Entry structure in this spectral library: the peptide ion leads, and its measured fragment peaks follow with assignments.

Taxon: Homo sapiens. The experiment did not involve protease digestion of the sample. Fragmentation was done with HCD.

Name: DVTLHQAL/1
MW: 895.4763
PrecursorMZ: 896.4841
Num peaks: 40
110.071 100 H immonium
155.093 13
178.261 27
215.103 20 b2
223.156 9 internal LH-28
237.135 13
249.099 10
251.151 18 internal LH
266.125 76 internal HQ
298.140 38
307.140 8
313.189 10 y3-18
316.150 52 b3
331.198 10 y3
337.162 18 internal HQA
352.199 17 internal TLH
359.121 10
368.228 12
379.207 16 internal LHQ
411.223 30 b4-18
429.235 10 b4
433.219 23
450.250 10
458.188 8
468.256 76 y4
480.255 8 internal TLHQ
521.273 8
529.227 9
538.297 55 a5
566.293 83 b5
581.342 8 y5
583.320 43
638.290 11
666.266 17
676.342 9 b6-18
694.353 77 b6
765.385 45 b7
837.529 15
878.487 14
879.473 14
Est. probability: 99%

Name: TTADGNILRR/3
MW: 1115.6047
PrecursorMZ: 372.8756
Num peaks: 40
112.076 9
129.102 21
130.087 52
132.102 10
141.066 9
145.097 14
157.097 12
159.077 17 internal AD-28
159.092 25
175.107 17 a2
175.122 30 y1
185.092 11 b2-18
187.071 10 internal AD
203.103 9 b2
271.122 15
285.010 16
286.010 20
287.007 18
288.149 9
305.171 11
311.173 9
314.195 8 y2-17
334.853 25
355.071 11
356.072 18
357.068 21
363.188 8
364.731 100 y6(2+)
422.244 32 y7(2+)
427.282 17 y3-17
434.742 10
435.748 14
448.739 17
457.762 67 y8(2+)
484.759 7
493.254 9
508.285 20 y9(2+)
540.362 9 y4-17
711.425 12 y6-17
826.455 13 y7-17
Est. probability: 99%

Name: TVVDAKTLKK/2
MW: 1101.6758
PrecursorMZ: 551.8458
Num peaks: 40
129.102 52 y1-18
130.087 13 y1-17
147.113 34 y1
173.129 100 a2
178.270 9
201.124 56 b2
209.091 7
226.119 19
244.131 16
261.156 46
336.196 18
360.225 13
371.714 12
431.260 5
442.784 7 y8-18(2+)
451.788 33 y8(2+)
489.339 6 y4
501.321 9 y9(2+)
542.313 5
542.808 24
558.299 25
617.437 6 y5
628.369 5
643.388 10
671.383 24
672.372 7
688.472 13 y6
714.430 11
715.416 7
742.421 68
756.464 8
803.497 38 y7
813.494 41
841.488 52
859.515 6
884.554 6 y8-18
902.567 93 y8
955.532 25
956.527 28
973.555 6
Est. probability: 99%

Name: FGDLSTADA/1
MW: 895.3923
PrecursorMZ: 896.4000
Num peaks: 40
120.081 16 F immonium
136.076 6
146.552 16
146.566 8
159.092 5
171.077 6
178.256 8
187.072 5 y2-18
189.087 5
201.124 9
205.082 9 y2
205.098 8 b2
221.128 5
242.113 9
248.140 6
288.119 5 internal TAD
301.119 10
320.124 100 b3
320.168 5
346.140 6
375.151 8 internal STAD
405.215 23 a4
407.159 6
428.178 6
433.208 9 b4
457.207 5
472.184 6
473.166 6
492.241 5 a5
520.239 7 b5
585.273 5
643.312 9
692.314 5
749.424 12
782.322 9
783.335 11
836.531 15
837.525 5
877.490 10
878.485 11
Est. probability: 98%